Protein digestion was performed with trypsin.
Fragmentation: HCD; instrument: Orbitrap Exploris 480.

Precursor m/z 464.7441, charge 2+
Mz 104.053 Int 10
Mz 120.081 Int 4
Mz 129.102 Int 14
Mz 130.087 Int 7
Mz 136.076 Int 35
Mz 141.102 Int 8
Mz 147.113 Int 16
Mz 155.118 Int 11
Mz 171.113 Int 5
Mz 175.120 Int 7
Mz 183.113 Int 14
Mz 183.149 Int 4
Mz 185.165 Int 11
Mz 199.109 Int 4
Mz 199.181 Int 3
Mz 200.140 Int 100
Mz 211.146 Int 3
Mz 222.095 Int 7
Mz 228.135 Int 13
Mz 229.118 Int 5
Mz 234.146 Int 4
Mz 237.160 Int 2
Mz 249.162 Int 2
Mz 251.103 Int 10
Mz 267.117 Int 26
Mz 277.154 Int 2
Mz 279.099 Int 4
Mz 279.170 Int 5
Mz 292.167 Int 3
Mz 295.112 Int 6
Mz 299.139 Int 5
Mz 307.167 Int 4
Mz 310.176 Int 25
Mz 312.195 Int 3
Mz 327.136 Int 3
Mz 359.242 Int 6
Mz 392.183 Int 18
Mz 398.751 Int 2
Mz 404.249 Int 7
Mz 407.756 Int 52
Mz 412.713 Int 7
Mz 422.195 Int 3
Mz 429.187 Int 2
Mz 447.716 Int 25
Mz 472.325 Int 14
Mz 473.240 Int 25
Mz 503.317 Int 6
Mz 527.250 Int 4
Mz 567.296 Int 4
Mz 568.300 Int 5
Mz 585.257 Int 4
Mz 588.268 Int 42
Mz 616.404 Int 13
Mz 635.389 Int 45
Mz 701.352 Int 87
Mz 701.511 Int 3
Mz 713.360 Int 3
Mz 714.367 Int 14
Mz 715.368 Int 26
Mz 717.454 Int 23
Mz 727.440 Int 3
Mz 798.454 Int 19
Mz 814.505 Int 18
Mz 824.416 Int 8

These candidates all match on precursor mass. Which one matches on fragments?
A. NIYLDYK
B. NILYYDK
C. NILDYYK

Which one? C, NILDYYK.

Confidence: very strong, 99%
Interpreted peaks:
* 129.102 = y1-H2O
* 130.087 = y1-NH3
* 136.076 = imm Y
* 147.113 = y1
* 200.140 = a2
* 228.135 = b2
* 292.167 = y2-H2O
* 310.176 = y2
* 392.183 = int. LDY
* 473.240 = y3
* 588.268 = y4
* 701.352 = y5
Probably co-isolated: IPTLVGLSK [z=2] - b2 211.146, y2 234.146, b3 312.195, y4 404.249, y5 503.317, y6 616.404, y7 717.454, y8 814.505